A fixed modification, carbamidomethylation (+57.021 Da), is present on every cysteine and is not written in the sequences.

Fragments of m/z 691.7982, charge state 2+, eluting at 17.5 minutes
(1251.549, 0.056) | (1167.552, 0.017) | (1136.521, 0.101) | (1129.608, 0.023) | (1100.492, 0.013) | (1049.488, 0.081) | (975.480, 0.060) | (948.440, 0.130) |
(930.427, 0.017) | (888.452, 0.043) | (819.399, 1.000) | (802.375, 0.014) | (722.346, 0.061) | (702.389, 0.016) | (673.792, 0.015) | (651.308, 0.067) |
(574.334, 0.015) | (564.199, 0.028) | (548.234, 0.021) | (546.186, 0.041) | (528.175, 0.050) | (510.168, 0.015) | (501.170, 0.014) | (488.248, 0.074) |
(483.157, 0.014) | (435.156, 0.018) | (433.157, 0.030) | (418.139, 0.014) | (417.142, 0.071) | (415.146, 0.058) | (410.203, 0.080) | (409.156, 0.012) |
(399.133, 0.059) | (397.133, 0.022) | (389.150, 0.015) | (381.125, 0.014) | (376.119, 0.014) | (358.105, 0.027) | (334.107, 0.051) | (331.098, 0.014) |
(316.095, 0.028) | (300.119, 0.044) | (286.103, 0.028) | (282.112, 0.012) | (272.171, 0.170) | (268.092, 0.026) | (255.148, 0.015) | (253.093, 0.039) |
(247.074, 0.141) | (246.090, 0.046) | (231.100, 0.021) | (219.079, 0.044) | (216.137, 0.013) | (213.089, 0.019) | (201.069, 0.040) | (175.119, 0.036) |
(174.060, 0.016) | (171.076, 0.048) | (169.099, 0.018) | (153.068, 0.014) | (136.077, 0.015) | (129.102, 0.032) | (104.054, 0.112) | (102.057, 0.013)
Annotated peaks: 104.05 [imm. M]; 136.08 [imm. Y]; 175.12 [y1]; 213.09 [int TE-H2O]; 219.08 [a2]; 231.10 [int TE]; 247.07 [b2]; 255.15 [y2-NH3]; 272.17 [y2]; 316.10 [b3-H2O]; 334.11 [b3]; 410.20 [y7++]; 417.14 [b4-H2O]; 433.16 [int DSTE]; 435.16 [b4]; 488.25 [y4]; 546.19 [b5-H2O]; 548.23 [int PAYSE]; 564.20 [b5]; 651.31 [y5]; 722.35 [y6]; 802.38 [y7-NH3]; 819.40 [y7]; 930.43 [y8-H2O]; 948.44 [y8]; 1049.49 [y9]; 1136.52 [y10]; 1251.55 [y11]
Likeliest peptide: MDSTEPAYSEPR 99%
Mods: none | Chemical formula: C57H87N15O23S | Calculated mass: 1381.5820 Da | Cleavages seen: 10 of 11 | Protein match: Elongation factor 1-alpha (NEZAVI_LOCUS14427, A0A9P0HRN9) | Protein positions: 155-166 | Measured neutral mass: 1381.582 Da
Probably co-isolated: MNYSGEQGQTIR (2+), giving 246.09 [b2]; 409.16 [b3]; 574.33 [y5]; 702.39 [y6]; 888.45 [y8]; 975.48 [y9]

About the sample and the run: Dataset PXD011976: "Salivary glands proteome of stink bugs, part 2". The analysed material came from Nezara viridula. Sample conditions: material: salivary glands; sex and stage: mature female; extract: soluble protein extract, trypsin digest. For digestion, trypsin was used. For these measurements the instrument was Q Exactive Plus.